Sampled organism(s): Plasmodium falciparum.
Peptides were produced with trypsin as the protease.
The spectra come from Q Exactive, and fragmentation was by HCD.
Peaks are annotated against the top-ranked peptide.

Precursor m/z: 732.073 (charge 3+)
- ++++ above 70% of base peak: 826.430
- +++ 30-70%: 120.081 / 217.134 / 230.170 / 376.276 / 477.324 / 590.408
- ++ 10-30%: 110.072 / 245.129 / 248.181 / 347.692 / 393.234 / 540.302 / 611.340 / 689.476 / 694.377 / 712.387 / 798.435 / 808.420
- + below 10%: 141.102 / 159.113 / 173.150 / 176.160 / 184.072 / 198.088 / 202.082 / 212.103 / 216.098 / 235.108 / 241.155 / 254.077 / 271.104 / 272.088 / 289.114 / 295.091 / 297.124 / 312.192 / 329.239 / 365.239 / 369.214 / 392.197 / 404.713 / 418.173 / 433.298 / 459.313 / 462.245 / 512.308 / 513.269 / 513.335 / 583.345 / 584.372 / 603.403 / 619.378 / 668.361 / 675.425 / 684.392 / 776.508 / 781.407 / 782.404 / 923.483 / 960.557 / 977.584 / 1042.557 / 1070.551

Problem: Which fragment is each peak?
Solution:
826.430	b(5)
376.276	y(1)
230.170	intact tag
477.324	y(2)
590.408	y(3)
120.081	Imm-F
217.134	internal-PF-CO
611.340	b(3)
540.302	b(2)
712.387	b(4)
393.234	b(1)
694.377	b(4)-H2O
689.476	y(4)
808.420	b(5)-H2O
245.129	internal-PF
798.435	a(5)
202.082	internal-SN
271.104	internal-SNS-H2O
1070.551	b(7)
776.508	y(5)
198.088	internal-TN-H2O
365.239	a(1)
184.072	internal-SN-H2O
512.308	a(2)
1042.557	a(7)
977.584	y(7)
216.098	internal-TN
289.114	internal-SNS
459.313	y(2)-H2O
583.345	a(3)
684.392	a(4)
235.108	internal-FS
923.483	b(6)
212.103	internal-NP
392.197	internal-PFF
960.557	y(7)-NH3

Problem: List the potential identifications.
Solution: [TMT6plex]-YFATNPFFSNSVLTK[TMT6plex], 99%

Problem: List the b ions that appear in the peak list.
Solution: b1, b2, b3, b4, b5, b6 and b7.

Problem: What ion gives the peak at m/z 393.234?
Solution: Identity of m/z 393.234: b(1) - the first residue (Y), charge 1+.